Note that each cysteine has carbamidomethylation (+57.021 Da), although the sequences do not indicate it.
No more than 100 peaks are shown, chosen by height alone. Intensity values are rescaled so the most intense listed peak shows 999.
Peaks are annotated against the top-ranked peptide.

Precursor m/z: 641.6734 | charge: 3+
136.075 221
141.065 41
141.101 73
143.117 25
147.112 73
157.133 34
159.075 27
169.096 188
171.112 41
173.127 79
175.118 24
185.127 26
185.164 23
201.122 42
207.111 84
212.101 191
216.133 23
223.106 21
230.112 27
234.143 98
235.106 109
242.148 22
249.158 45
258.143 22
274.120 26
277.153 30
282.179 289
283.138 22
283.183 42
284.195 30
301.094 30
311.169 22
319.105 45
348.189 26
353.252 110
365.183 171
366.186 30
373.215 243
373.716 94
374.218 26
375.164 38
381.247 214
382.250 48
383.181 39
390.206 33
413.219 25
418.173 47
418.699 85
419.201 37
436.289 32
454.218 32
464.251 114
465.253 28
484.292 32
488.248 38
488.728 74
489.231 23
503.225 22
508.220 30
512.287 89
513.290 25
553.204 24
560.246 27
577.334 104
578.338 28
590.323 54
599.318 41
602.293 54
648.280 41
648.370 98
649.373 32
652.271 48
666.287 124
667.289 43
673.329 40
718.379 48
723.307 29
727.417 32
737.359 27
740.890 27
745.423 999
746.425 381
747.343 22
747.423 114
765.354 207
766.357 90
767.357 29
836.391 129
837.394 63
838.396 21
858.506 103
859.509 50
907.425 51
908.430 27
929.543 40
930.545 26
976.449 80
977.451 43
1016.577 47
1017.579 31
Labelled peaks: y1 +K (147.112); y2 +S (234.143); y3 +M (365.183); y4 +V (464.251); y5 +L (577.334); y6 +A (648.370); y7 +P (745.423); y7²⁺ (373.215); y8 +I (858.506); y9 +A (929.543); y10 +S (1016.577); b2 +YA (235.106); b3 +I (348.189); b4 +C (508.220); b6 +SA (666.287); b7 +V (765.354); b8 +A (836.391); b9 +A (907.425); y2-H2O (216.133); y7-H2O (727.417); b6-H2O (648.280); b7-H2O (747.343); b10-H2O (976.449); a2 (207.111); a7 (737.359); internal SA-H2O (141.065); internal PA-CO (141.101); internal AV-CO (143.117); internal AI-CO (157.133); internal SA (159.075); internal PA (169.096); internal AV (171.112); internal AI (185.127); internal AAS-H2O (212.101); internal AAS (230.112); internal AVA (242.148); internal SAV (258.143); internal IC (274.120); internal AIP (282.179); internal ALV (284.195); internal CSA-H2O (301.094); internal CSA (319.105); internal PALV (381.247); internal CSAV (418.173); internal PALVM (512.287); internal PALVMS (599.318); immonium Y (136.075); internal AIP 13C (283.183); y3 13C (366.186); y7²⁺ 13C (373.716); y7²⁺ 13C2 (374.218); internal PALV 13C (382.250); y4 13C (465.253); internal PALVM 13C (513.290); y5 13C (578.338); y6 13C (649.373); b6 13C (667.289); y7 13C (746.425); y7 13C2 (747.423); b7 13C (766.357); b7 13C2 (767.357); b8 13C (837.394); b8 13C2 (838.396); y8 13C (859.509); b9 13C (908.430); y9 13C (930.545); b10-H2O 13C (977.451); y10 13C (1017.579)
Best hit: YAICSAVAASAIPALVMSK
How sure: 99%
Other possibilities: none
Mods: only the fixed ones; Elemental formula: C85H143N21O25S2; Calculated mass: 1922.0005 Da; Precursor mass error: -1.1 ppm; Backbone bonds with an ion: 16 of 18; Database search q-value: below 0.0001; Order taken from the database: Y1-A2, S5-A6

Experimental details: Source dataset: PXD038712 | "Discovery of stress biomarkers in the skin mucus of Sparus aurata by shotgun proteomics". Material from Sparus aurata was analysed. Recorded for this sample: material: skin mucus; treatment: hypoxia. The protease here was trypsin. Measurements were performed with Q Exactive as the instrument.